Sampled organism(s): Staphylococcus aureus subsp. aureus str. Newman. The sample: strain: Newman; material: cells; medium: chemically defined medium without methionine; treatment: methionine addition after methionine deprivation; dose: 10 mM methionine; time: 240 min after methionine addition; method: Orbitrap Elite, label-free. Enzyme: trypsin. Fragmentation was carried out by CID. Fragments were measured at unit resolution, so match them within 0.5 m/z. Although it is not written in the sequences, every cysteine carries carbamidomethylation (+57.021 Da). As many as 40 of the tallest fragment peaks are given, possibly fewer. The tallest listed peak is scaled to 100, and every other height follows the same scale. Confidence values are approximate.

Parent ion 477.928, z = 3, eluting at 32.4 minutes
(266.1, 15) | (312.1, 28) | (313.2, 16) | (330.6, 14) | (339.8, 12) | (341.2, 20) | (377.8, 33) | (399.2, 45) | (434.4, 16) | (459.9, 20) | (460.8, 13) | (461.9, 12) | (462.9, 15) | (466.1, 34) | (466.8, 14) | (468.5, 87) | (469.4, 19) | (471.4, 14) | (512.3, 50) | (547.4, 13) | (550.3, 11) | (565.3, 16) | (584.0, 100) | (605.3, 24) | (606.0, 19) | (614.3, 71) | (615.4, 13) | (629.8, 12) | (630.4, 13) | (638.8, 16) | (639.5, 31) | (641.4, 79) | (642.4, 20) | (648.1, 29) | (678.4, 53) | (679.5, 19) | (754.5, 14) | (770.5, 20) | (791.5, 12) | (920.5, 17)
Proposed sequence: HQPTTLIEISHR
Certainty: firm, 99%
Modifications: none | Elemental formula: C62H102N20O19 | Share of listed intensity explained: 53% | Bond coverage: 8 of 11 | Protein match: Uncharacterized HTH-type transcriptional regulator SAV2265 (SAV2265, P62086) | Residues: 44-55 | Measured neutral mass: 1430.762 Da | Order taken from the database: P3-T5, H11-R12
Matched peaks: 584.0 y10++, 641.4 y5+, 678.4 b6+, 512.3 y4+, 399.2 y3+, 377.8 y6++, 648.1 y11++, 312.1 y2+, 642.4 y5+ isotope, 679.5 b6+ isotope, 920.5 b8+, 434.4 y7++, 565.3 b5+, 266.1 b2+, 754.5 y6+, 547.4 b5-H2O+, 791.5 b7+, 339.8 b6++